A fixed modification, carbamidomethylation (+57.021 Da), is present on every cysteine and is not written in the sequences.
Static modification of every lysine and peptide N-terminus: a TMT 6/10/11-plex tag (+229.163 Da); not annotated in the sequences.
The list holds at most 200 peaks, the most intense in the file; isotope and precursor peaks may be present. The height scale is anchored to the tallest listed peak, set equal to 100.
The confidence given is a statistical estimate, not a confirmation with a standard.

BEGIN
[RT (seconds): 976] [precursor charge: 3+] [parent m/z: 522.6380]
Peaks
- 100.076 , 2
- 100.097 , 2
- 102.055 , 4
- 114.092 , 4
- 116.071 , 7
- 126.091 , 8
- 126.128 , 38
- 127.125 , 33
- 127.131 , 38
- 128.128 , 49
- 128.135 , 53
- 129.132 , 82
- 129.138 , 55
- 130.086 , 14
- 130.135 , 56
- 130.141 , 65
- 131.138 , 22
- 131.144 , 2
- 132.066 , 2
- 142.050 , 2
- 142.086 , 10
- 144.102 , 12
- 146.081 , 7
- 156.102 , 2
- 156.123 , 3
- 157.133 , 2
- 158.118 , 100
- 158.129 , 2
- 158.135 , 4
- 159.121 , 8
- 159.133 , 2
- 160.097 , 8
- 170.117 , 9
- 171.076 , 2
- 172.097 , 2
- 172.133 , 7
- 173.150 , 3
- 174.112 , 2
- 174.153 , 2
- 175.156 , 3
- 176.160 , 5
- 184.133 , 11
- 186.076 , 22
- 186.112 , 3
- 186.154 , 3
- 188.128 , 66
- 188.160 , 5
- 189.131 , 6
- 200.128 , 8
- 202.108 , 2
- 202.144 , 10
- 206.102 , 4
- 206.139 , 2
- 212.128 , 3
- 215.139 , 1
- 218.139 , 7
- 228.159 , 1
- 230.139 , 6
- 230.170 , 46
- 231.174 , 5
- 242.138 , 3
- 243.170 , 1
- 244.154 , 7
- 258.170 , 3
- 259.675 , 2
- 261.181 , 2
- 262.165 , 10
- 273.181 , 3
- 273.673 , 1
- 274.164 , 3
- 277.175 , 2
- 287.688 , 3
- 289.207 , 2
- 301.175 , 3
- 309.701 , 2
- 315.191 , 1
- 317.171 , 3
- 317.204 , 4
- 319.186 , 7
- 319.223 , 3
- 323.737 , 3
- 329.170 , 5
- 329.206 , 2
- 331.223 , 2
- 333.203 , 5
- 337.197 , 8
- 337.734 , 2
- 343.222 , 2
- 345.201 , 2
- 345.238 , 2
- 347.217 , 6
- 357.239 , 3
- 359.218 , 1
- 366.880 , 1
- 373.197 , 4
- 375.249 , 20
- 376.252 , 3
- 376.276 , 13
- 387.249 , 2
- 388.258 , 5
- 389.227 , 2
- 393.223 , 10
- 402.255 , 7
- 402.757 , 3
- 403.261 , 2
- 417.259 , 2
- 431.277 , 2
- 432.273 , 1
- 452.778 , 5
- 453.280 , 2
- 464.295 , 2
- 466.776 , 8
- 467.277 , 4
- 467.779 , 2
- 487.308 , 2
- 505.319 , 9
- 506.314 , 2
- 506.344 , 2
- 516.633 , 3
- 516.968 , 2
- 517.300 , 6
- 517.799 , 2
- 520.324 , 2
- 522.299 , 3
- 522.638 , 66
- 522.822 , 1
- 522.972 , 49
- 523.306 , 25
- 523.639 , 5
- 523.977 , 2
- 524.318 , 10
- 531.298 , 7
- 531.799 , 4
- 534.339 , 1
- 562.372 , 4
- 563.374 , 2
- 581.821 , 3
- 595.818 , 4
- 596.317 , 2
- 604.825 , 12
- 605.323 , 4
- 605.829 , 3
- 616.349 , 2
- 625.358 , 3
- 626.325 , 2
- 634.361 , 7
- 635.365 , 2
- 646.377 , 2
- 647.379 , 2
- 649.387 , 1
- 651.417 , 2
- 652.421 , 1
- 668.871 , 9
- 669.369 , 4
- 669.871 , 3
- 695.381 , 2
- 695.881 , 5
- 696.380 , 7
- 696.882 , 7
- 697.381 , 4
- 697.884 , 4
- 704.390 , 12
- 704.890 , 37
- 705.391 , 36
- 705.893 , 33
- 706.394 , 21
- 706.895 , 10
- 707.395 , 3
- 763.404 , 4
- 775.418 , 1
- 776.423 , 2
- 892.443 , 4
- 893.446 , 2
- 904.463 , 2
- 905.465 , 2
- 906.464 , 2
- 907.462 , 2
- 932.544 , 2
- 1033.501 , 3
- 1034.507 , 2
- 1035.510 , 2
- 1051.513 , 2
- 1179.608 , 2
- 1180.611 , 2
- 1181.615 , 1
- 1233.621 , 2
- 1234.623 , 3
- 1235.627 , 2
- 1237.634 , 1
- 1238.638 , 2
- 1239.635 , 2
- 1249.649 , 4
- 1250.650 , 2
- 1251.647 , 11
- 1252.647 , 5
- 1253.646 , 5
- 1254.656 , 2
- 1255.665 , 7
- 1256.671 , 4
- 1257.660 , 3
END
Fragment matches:
376.28	y1
505.32	y2
634.36	y3
763.40	y4
892.44	y5
625.36	y6²⁺
317.20	b1
337.73	b2²⁺
402.26	b3²⁺
932.54	b4
466.78	b4²⁺
531.30	b5²⁺
595.82	b6²⁺
487.31	y2-H2O
244.15	y2-H2O²⁺
616.35	y3-H2O
373.20	y4-H2O²⁺
289.21	a1
516.63	prec-H2O³⁺
522.64	prec³⁺
102.06	imm(E)
230.17	tag ion
126.13	reporter ion
127.13	reporter ion
127.13	reporter ion
128.13	reporter ion
128.14	reporter ion
129.13	reporter ion
129.14	reporter ion
130.14	reporter ion
130.14	reporter ion
131.14	reporter ion
131.14	reporter ion
231.17	tag ion+i
402.76	b3²⁺+i
403.26	b3²⁺+2i
467.28	b4²⁺+i
467.78	b4²⁺+2i
516.97	prec-H2O³⁺+i
522.97	prec³⁺+i
523.31	prec³⁺+2i
523.64	prec³⁺+3i
531.80	b5²⁺+i
596.32	b6²⁺+i
635.37	y3+i
893.45	y5+i
ID: SKEEEEK (0.90)
Modified residues: only the fixed ones
Formula: C59[13C]12H119N12[15N]3O23
Precursor error: +0.3 ppm
Precursor neutral mass: 1564.892 Da
Order not fixed by the main ion series: none

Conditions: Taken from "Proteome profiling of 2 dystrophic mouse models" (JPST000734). Sample organism: Mus musculus. Enzymatic digestion was performed using trypsin. The measurements used Q Exactive as the mass spectrometer and HCD for fragmentation.